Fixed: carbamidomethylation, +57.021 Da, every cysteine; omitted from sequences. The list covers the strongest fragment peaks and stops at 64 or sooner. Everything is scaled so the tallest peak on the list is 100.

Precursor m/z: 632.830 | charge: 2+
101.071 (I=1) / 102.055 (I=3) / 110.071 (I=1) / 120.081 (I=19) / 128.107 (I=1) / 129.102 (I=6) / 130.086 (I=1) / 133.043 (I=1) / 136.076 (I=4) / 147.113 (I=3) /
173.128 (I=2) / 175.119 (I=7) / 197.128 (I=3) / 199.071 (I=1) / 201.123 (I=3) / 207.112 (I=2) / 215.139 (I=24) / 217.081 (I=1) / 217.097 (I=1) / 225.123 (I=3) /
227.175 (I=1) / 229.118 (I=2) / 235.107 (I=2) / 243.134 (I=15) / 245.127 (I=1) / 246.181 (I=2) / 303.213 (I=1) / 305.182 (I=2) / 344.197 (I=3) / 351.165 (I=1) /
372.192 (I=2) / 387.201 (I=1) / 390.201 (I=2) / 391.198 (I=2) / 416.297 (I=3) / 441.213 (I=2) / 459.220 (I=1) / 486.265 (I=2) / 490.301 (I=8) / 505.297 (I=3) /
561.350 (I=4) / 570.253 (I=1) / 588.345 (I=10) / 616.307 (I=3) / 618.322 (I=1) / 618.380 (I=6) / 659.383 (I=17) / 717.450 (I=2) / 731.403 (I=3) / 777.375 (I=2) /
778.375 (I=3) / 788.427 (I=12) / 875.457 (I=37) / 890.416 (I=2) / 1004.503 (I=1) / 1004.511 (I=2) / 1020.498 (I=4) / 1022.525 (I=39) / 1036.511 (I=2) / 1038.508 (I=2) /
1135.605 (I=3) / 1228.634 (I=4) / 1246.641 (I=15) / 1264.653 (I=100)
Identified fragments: y1 at 175.119, y2 at 303.213, y3 at 416.297, y5 at 588.345, y6 at 659.383, y7 at 788.427, y8 at 875.457, y9 at 1022.525, y10 at 1135.605, b2 at 243.134, b3 at 390.201, y9-H2O at 1004.511, b2-H2O at 225.123, b3-H2O at 372.192, b4-H2O at 459.220, a1 at 102.055, a2 at 215.139, prec at 1264.653, internal SE-H2O at 199.071, internal DI-CO at 201.123, internal FS-CO at 207.112, internal SE at 217.081, internal FS-H2O at 217.097, internal DI at 229.118, internal FS at 235.107, imm. F at 120.081
Potential peptides: {"ELFSEAGDIKR": "65%", "ELFSEAGDLKR": "35%"}
These differ only by I and L, which have the same mass.

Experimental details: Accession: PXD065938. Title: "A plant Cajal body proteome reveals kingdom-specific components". Sampled organism(s): Nicotiana benthamiana. For digestion, trypsin was used. Charge deconvolution was applied to those fragments whose charge was readable.